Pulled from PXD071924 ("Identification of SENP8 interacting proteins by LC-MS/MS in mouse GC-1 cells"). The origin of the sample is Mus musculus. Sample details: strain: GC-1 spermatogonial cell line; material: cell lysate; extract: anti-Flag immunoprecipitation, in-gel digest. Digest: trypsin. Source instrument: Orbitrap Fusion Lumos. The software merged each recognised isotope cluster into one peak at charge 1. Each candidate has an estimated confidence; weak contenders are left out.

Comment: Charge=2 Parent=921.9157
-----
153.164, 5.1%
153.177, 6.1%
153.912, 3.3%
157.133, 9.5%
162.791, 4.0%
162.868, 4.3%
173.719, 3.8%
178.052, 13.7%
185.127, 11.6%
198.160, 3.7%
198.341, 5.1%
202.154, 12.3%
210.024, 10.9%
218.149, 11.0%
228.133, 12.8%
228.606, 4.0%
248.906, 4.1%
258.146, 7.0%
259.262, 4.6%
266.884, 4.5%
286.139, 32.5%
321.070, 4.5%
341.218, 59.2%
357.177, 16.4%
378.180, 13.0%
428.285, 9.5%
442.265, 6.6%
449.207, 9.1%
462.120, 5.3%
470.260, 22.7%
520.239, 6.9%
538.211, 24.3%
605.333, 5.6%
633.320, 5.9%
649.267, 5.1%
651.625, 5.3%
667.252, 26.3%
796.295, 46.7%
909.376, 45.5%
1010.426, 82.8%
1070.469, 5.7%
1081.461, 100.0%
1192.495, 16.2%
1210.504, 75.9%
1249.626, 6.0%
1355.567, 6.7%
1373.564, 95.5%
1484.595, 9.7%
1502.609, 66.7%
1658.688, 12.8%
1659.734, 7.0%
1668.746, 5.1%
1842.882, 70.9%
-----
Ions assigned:
218.149 y2
378.180 y3
538.211 y4
667.252 y5
796.295 y6
909.376 y7
1010.426 y8
1081.461 y9
1210.504 y10
1373.564 y11
1502.609 y12
1658.688 y13
185.127 b2
341.218 b3
470.260 b4
633.320 b5
1192.495 y10-H2O
1355.567 y11-H2O
1484.595 y12-H2O
157.133 a2
442.265 a4
228.133 internal AK(+27.99)
258.146 internal K(+27.99)E-CO
286.139 internal K(+27.99)E
321.070 internal C(+57.02)C(+57.02)
357.177 internal AK(+27.99)E
520.239 internal AK(+27.99)EY
Possible peptides:
1. LAK(+27.99)EYEATLEEC(+57.02)C(+57.02)AK (prob. 0.90)
Modified residues: formylation on K3, carbamidomethylation on C12 and carbamidomethylation on C13; Matched intensity: 79%; Backbone bonds with an ion: 12 of 14